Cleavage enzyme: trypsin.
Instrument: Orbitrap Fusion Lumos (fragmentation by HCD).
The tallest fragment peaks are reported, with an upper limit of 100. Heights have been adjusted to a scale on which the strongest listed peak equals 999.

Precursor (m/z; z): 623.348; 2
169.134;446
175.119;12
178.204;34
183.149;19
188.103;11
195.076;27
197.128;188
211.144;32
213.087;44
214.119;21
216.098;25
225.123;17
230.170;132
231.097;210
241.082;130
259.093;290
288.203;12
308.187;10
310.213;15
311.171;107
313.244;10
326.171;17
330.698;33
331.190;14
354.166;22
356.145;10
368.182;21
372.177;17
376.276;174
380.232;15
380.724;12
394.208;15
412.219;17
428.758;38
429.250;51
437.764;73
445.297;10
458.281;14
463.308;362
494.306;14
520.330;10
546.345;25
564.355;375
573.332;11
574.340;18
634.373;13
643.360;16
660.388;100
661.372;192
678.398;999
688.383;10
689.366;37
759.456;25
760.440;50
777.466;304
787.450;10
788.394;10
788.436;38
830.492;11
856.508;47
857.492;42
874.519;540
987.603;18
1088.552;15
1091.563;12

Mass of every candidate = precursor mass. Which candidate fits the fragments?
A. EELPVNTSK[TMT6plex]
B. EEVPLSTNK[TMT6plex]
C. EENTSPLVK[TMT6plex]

A, that is, EELPVNTSK[TMT6plex].

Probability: 99%
Peak annotations: 169.134: int. PV-CO, 183.149: int. LP-CO, 188.103: int. NT-CO, 197.128: int. PV, 211.144: int. LP, 214.119: int. VN, 216.098: int. NT, 230.170: tag ion, 231.097: a2, 241.082: b2-H2O, 259.093: b2, 310.213: int. LPV, 311.171: int. PVN, 330.698: y4-H2O^2, 331.190: y4-NH3^2, 354.166: b3-H2O, 372.177: b3, 376.276: y1, 380.232: y5-H2O^2, 380.724: y5-NH3^2, 412.219: int. PVNT, 428.758: y6-H2O^2, 429.250: y6-NH3^2, 437.764: y6^2, 445.297: y2-H2O, 463.308: y2, 494.306: y7^2, 546.345: y3-H2O, 564.355: y3, 660.388: y4-H2O, 661.372: y4-NH3, 678.398: y4, 759.456: y5-H2O, 760.440: y5-NH3, 777.466: y5, 856.508: y6-H2O, 857.492: y6-NH3, 874.519: y6, 987.603: y7